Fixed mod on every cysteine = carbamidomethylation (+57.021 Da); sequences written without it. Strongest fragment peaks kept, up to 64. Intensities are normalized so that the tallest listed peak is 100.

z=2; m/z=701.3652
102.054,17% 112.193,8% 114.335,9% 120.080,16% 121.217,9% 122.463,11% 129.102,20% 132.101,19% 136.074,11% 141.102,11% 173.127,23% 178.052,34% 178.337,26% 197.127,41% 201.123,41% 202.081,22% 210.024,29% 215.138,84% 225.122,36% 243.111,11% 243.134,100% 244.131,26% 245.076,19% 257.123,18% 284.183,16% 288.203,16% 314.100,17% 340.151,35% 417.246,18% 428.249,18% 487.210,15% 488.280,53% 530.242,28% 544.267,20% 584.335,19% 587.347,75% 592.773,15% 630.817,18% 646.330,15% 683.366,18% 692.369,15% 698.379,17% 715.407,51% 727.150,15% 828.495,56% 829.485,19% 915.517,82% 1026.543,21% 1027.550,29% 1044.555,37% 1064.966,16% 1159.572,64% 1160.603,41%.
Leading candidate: ELDESLQVAERL, probability 99%
Formula: C59H100N16O23
Theoretical neutral mass: 1400.7147 Da
Cleavages seen: 10 of 11
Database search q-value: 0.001
From protein: Clusterin (CLU, P10909)
Residues: 326-337
Observed mass: 1400.716 Da
Peptide ends: one end was not made by the enzyme
Order not fixed by the main ion series: E1-L2
Assignments: y1 132.101, y2 288.203, y3 417.246, y4 488.280, y5 587.347, y6 715.407, y7 828.495, y8 915.517, y9 1044.555, b2 243.134, b4 487.210, y6-NH3 698.379, y9-H2O 1026.543, y9-NH3 1027.550, b2-H2O 225.122, b3-H2O 340.151, a1 102.054, a2 215.138, parent-H2O++ 692.369, SL-CO internal 173.127, SL internal 201.123, DE internal 245.076, SLQV internal 428.249

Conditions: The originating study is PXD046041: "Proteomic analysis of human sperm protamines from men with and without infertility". Species: Homo sapiens. Recorded for this sample: material: sperm; extract: acid-extracted protamines, gel bands of protamine 1 and 2. Digestion: chymotrypsin. Spectra were acquired on Orbitrap Fusion Lumos.